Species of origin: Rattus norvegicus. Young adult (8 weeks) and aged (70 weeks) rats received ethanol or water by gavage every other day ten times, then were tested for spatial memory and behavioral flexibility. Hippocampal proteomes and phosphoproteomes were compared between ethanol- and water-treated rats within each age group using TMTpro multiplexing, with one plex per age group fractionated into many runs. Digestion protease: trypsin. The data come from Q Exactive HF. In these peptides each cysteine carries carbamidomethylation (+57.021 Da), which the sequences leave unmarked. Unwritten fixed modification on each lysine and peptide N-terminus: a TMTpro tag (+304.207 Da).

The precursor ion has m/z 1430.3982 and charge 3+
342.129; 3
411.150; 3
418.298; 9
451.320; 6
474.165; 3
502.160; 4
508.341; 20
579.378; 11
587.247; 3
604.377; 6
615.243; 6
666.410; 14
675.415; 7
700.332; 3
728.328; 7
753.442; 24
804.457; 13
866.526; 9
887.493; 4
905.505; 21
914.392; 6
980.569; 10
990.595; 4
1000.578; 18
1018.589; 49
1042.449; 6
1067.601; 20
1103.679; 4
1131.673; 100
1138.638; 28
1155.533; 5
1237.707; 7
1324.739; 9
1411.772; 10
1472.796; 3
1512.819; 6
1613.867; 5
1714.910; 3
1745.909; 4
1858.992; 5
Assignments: 451.320 y1; 508.341 y2; 579.378 y3; 666.410 y4; 753.442 y5; 866.526 y6; 980.569 y7; 1067.601 y8; 1138.638 y9; 1237.707 y10; 1324.739 y11; 1411.772 y12; 1512.819 y13; 1613.867 y14; 1714.910 y15; 418.298 b1; 604.377 b2; 675.415 b3; 804.457 b4; 905.505 b5; 1018.589 b6; 1131.673 b7; 1472.796 b10; 1745.909 b12; 1858.992 b13; 887.493 b5-H2O; 1000.578 b6-H2O; 990.595 a6; 1103.679 a7; 342.129 int. PED; 502.160 int. PEDC; 615.243 int. PEDCL; 728.328 int. PEDCLL
What it could be:
#1 LWAETLLPEDCLLGEQICETTTSSVASNLSSAGK [secure, 99%]
Elemental formula: C172[13C]14H304N42[15N]4O64S2
Calculated monoisotopic mass: 4288.1740 Da
Precursor error: -0.3 ppm
Explained intensity: 94%
Cleavages seen: 25 of 33
Observed mass: 4288.173 Da